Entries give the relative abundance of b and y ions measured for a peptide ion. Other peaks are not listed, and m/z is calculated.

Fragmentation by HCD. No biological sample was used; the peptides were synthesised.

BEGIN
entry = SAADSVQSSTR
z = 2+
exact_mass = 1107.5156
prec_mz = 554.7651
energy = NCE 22
       mz Rel. Int. Annotation
 159.0764        61        b2
 175.1190         4        y1
 230.1135        37        b3
 276.1666         7        y2
 289.6483         1      y5^2
 339.1825         1      y6^2
 345.1405        34        b4
 363.1987        14        y3
 382.6985         4      y7^2
 432.1725        17        b5
 440.2120         4      y8^2
 450.2307        53        y4
 475.7305        69      y9^2
 511.2491        10     y10^2
 531.2409        21        b6
 578.2892       100        y5
 659.2995        13        b7
 677.3577        38        y6
 746.3315         5        b8
 764.3897        54        y7
 833.3635         1        b9
 879.4166        65        y8
 934.4113         1       b10
 950.4537        62        y9
1021.4909         1       y10
END

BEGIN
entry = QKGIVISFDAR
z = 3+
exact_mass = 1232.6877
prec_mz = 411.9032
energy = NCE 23
       mz Rel. Int. Annotation
 175.1190         2        y1
 246.1561        26        y2
 254.6293         6      y4^2
 257.1608         1        b2
 263.6710         4      b5^2
 298.1454        12      y5^2
 314.1823         1        b3
 320.2130         4      b6^2
 354.6874         6      y6^2
 361.1830        25        y3
 363.7291         1      b7^2
 427.2664         5        b4
 508.2514        29        y4
 526.3348        35        b5
 595.2834       100        y5
 639.4188         5        b6
 708.3675        13        y6
 726.4509         2        b7
 807.4359         1        y7
END

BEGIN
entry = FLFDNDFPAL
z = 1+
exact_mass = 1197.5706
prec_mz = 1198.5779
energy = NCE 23
       mz Rel. Int. Annotation
 261.1598         3        b2
 300.1918        29        y3
 408.2282         3        b3
 447.2602        24        y4
 523.2551        11        b4
 637.2980        14        b5
 676.3301         5        y6
 752.3250        56        b6
 791.3570         4        y7
 899.3934       100        b7
 938.4254         9        y8
 996.4462         8        b8
END

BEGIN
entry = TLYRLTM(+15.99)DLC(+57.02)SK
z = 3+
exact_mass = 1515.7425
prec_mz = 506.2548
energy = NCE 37
       mz Rel. Int. Annotation
 147.1128        92        y1
 215.1390        41        b2
 234.1448       100        y2
 267.6554         3      b4^2
 324.1974         6      b5^2
 394.1755        72        y3
 507.2596        50        y4
 534.3035        23        b4
 622.2865        17        y5
 647.3875         7        b5
 651.8127        77     y10^2
 708.3547        14     y11^2
 870.3696         5        y7
 983.4536         4        y8
1010.4976         3        b8
END

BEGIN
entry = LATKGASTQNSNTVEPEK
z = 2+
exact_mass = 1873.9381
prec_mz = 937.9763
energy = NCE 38
       mz Rel. Int. Annotation
 147.1128        25        y1
 185.1284        23        b2
 276.1554        16        y2
 286.1761         7        b3
 373.2082       100        y3
 414.2711         2        b4
 471.2926        10        b5
 502.2508        13        y4
 542.3297         8        b6
 601.3192         6        y5
 629.3617         4        b7
 637.8204         1     b13^2
 702.3668         8        y6
 795.3919         4     y15^2
 816.4098         4        y7
 845.9158         4     y16^2
 858.4680         2        b9
 903.4418         7        y8
1017.4847         9        y9
1145.5433         2       y10
1173.5858         2       b12
1246.5909         7       y11
1333.6230         9       y12
1404.6602         2       y13
1461.6816        11       y14
1502.7445         2       b15
END

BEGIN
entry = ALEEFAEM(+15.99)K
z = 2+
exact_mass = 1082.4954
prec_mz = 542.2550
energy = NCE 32
       mz Rel. Int. Annotation
 147.1128        33        y1
 185.1284        95        b2
 294.1482        38        y2
 314.1711        14        b3
 321.1518        11      y5^2
 423.1908        20        y3
 494.2279        42        y4
 641.2963        58        y5
 770.3389        55        y6
 899.3815       100        y7
END

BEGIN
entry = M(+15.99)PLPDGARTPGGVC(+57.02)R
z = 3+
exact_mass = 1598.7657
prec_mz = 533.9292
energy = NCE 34
       mz Rel. Int. Annotation
 175.1190         4        y1
 245.0954        10        b2
 323.1605         1      y6^2
 335.1496         1        y2
 358.1795        11        b3
 434.2180         1        y3
 451.7349         1      y8^2
 455.2323         1        b4
 487.2534         1      y9^2
 491.2395         1        y4
 515.7642        43     y10^2
 548.2609         1        y5
 573.2776         8     y11^2
 583.7848         1     b12^2
 621.8040       100     y12^2
 645.3137         7        y6
 678.3461        14     y13^2
 726.8724        14     y14^2
 746.3614         4        y7
END